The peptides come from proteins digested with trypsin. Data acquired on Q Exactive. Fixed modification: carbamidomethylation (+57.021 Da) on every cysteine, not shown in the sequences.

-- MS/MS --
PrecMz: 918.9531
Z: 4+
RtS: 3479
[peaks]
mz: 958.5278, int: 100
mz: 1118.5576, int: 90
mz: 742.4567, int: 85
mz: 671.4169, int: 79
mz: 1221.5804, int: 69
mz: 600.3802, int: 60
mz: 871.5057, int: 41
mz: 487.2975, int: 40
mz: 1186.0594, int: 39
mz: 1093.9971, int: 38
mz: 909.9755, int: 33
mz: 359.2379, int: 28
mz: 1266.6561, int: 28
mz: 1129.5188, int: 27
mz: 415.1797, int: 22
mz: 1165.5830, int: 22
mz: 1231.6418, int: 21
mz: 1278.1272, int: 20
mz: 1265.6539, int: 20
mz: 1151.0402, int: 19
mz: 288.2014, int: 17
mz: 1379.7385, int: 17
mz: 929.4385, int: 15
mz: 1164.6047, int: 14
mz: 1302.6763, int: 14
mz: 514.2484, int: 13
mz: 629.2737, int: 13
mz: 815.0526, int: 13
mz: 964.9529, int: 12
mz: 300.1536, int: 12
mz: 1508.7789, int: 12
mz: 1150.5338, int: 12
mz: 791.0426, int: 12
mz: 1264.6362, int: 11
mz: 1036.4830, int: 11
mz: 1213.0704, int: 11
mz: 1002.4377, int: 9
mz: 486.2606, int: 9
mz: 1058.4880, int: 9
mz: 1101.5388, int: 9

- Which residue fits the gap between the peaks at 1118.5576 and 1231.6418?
  Delta = 113.0842; match: leucine or isoleucine (L/I) (residue mass 113.0841).

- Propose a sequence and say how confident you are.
  1. LADDVDLEQVANETHGHVGADLAALCSEAALQAIR [very high, 99%]

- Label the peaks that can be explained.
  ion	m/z
y(2)	288.2014
y(3)	359.2379
y(4)	487.2975
y(5)	600.3802
y(6)	671.4169
y(7)	742.4567
y(8)	871.5057
y(9)	958.5278
y(10)	1118.5576
y(11)	1231.6418
y(12)	1302.6763
b(3)	300.1536
b(4)	415.1797
b(5)	514.2484
b(6)	629.2737
b(20) 2+	1036.4830
b(21) 2+	1093.9971
b(22) 2+	1150.5338
b(23) 2+	1186.0594
b(23) 3+	791.0426
b(24) 2+	1221.5804
b(25) 2+	1278.1272
y(10)-NH3	1101.5388
b(24)-NH3 2+	1213.0704
b(22) 2+ isotope	1151.0402